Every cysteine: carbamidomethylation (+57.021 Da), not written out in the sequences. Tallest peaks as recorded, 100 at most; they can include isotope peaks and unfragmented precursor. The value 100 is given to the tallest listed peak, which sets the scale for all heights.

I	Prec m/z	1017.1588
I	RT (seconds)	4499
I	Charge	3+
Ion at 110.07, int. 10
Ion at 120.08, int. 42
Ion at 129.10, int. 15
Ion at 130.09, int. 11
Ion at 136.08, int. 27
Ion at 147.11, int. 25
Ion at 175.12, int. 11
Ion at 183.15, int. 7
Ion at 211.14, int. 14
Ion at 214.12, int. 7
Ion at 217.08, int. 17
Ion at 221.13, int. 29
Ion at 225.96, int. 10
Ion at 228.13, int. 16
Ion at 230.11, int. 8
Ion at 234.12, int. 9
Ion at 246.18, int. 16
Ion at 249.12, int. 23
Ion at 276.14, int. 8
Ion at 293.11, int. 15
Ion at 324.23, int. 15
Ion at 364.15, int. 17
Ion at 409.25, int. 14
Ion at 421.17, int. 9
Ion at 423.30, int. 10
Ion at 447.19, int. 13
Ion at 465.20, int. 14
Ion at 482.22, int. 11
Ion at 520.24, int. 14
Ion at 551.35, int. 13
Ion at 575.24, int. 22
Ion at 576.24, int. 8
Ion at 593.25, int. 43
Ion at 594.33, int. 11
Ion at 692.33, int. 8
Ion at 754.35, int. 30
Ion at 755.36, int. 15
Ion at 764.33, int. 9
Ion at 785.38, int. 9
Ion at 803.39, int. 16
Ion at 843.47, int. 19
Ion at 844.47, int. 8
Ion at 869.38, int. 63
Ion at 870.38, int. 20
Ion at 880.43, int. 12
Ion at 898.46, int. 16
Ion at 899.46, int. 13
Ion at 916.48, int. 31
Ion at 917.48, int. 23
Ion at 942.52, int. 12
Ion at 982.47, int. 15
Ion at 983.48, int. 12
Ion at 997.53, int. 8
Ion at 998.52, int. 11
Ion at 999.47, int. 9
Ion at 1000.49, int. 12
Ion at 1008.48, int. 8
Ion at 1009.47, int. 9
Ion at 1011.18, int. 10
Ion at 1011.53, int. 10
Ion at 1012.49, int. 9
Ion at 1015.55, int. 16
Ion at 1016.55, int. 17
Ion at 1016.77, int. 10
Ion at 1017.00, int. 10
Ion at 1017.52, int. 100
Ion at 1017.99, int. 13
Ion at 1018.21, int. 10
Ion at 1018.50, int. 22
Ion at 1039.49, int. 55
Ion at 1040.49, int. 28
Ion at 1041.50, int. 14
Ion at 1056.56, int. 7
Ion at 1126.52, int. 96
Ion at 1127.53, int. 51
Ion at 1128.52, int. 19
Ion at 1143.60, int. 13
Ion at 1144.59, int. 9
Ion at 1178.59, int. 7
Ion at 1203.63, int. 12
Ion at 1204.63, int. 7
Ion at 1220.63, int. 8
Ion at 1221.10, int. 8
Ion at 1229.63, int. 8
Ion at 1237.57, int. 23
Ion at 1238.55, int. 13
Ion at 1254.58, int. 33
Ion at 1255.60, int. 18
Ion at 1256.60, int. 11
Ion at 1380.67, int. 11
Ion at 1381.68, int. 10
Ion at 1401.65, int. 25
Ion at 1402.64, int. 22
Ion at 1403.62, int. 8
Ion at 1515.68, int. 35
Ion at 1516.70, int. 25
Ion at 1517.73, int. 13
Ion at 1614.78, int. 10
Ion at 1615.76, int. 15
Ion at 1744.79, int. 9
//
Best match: TFDTQPLIVQYEVNFQSGIDCGGAYVK
ID confidence: confident, 99%
Modified residues: only the fixed ones | Theoretical neutral mass: 3048.4539 Da | Cleavages seen: 22 of 26 | Observed mass: 3048.455 Da | Specificity: one end was not made by the enzyme | Residues whose order the peaks leave open: P6-L7, Y11-E12, G22-A24
Assignments:
1126.52 y11
869.38 y8
1039.49 y10
1127.53 y11 M+1
593.25 b5
120.08 imm(F)
1515.68 y14
1254.58 y12
916.48 b8
754.35 y7
221.13 a2
1040.49 y10 M+1
136.08 imm(Y)
147.11 y1
1401.65 y13
1237.57 y12-NH3
249.12 b2
917.48 b8 M+1
575.24 b5-H2O
870.38 y8 M+1
1128.52 y11 M+2
364.15 b3
217.08 int(DT)
1016.55 b9 M+1
1015.55 b9
898.46 b8-H2O
803.39 b7
228.13 int(VQ)
246.18 y2
129.10 y1-H2O
755.36 y7 M+1
982.47 y9
324.23 int(PLI)
293.11 int(YE)
409.25 y3
211.14 int(PL)
1041.50 y10 M+2
465.20 b4
520.24 int(VQYE)
899.46 b8-H2O M+1
551.35 int(PLIVQ)
1143.60 b10
447.19 b4-H2O
983.48 y26+++
594.33 y6
998.52 b9-NH3
130.09 y1-NH3
423.30 int(PLIV)
1614.78 y15
421.17 int(QYE)
1009.47 y18-NH3++
785.38 b7-H2O
1144.59 b10 M+1
692.33 y13-H2O++
276.14 int(FQ)
997.53 b9-H2O
230.11 int(TQ)
576.24 b5-H2O M+1
183.15 int(PL-CO)
214.12 int(VN)

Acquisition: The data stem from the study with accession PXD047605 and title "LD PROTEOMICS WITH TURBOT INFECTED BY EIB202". The origin of the sample is Scophthalmus maximus. Experimental condition: material: liver lipid droplets; time: 48 hours post-injection; treatment: PBS injection (control). The peptides result from digestion with trypsin. Tandem mass spectra were obtained on Q Exactive HF by means of HCD fragmentation.